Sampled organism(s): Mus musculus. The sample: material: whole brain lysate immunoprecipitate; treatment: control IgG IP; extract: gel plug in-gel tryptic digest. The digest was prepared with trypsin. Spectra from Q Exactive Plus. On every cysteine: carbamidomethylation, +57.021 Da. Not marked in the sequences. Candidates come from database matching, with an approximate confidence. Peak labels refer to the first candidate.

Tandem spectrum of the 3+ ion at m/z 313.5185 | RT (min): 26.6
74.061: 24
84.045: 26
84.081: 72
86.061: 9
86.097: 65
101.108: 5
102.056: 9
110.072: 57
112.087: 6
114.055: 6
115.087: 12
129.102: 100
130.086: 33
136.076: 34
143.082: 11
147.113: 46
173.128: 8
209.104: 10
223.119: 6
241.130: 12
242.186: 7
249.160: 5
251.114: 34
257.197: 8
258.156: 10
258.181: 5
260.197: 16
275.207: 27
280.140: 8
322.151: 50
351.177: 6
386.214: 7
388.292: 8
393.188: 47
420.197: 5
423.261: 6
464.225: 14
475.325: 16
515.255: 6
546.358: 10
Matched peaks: y1 at 147.11, y1(2+) at 74.06, y2 at 275.21, y3 at 388.29, y4 at 475.33, y5 at 546.36, b1 at 114.06, b2 at 251.11, b3 at 322.15, b4 at 393.19, b5 at 464.23, y1-H2O at 129.10, y1-NH3 at 130.09, y2-H2O at 257.20, y2-NH3 at 258.18, a1 at 86.06, a2 at 223.12, int AA-CO at 115.09, int AA at 143.08, int HA at 209.10, int IK at 242.19, int HAA at 280.14, int HAAA at 351.18, imm(K-NH3) at 84.08, imm(L/I) at 86.10, imm(K) at 101.11, imm(H) at 110.07
Putative IDs:
1) [Acetyl]-AHAAASIKK - 99%
Mods: acetylation on the N-terminus
Elemental formula: C41H71N13O12
Calculated mass: 937.5345 Da
Precursor mass error: -0.9 ppm
Bonds covered: 8 of 8
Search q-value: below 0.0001
Organism: Mus musculus
Precursor neutral mass: 937.534 Da